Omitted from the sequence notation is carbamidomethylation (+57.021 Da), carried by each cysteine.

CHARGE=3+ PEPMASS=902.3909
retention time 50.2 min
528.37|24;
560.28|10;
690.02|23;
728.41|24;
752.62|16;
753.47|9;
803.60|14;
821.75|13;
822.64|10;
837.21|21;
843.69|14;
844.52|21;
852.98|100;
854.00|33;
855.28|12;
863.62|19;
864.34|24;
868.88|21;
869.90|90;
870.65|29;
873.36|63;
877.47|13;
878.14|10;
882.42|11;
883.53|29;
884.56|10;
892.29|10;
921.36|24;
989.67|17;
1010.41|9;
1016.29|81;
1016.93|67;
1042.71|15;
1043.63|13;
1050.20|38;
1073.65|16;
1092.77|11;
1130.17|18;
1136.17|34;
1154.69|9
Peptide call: RSSGTAPAPAS[Phospho]PS[Phospho]PPEPGPGGEAESVR 0.65; alternatively RSSGTAPAPAS[Phospho]PSPPEPGPGGEAES[Phospho]VR 0.15; alternatively RSSGTAPAPASPS[Phospho]PPEPGPGGEAES[Phospho]VR 0.05
Too few site-determining ions to place the modification firmly.
Protein: Spastin (Spast, Q9QYY8)
Position in protein: 89-115
Precursor neutral mass: 2704.151 Da
Peak annotations, taking the likeliest candidate: 528.37 (y11^2+) | 690.02 (y14^2+) | 821.75 (y16^2+) | 989.67 (y19^2+) | 1073.65 (y21^2+) | 560.28 (b6) | 728.41 (b8) | 869.90 (parent-H3PO4^3+)

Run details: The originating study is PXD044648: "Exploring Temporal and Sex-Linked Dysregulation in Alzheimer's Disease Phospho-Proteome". The sample was taken from Mus musculus. Sample conditions: material: hippocampus; time: 9 months of age; extract: TiO2-enriched phosphopeptides. The protein sample was treated with trypsin for digestion. The measurements used LTQ Orbitrap Elite as the mass spectrometer and CID for fragmentation. Fragments were measured at unit resolution, so match them within 0.5 m/z.